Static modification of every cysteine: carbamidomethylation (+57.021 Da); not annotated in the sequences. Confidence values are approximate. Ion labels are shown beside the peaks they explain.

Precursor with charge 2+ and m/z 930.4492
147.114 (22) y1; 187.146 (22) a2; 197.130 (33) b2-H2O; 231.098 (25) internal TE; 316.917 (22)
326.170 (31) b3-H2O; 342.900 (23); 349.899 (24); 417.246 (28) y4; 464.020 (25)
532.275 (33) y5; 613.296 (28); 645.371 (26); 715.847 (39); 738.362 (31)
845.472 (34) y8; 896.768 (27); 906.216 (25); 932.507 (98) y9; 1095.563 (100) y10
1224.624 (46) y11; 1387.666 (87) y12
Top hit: LTEEYEYSSILDQAAK
Probability correct: 99%
PTMs: none
Chemical formula: C82H126N18O31
Theoretical neutral mass: 1858.8836 Da
Share of listed intensity explained: 67%
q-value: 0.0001
Organism: Trichoplusia ni
Residues the ladder does not order: L1-E4, S9-L11, Q13-A15

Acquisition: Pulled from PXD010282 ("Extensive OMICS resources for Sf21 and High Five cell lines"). Species in the dataset: Spodoptera frugiperda and Trichoplusia ni. Sample conditions: strain: High Five; material: cells; extract: tryptic peptides, high pH reversed-phase prefractionated; method: MaxQuant Andromeda peak list, HCD FTMS. Protease used: trypsin. Where isotope peaks gave a fragment's charge, it was converted to its singly charged m/z.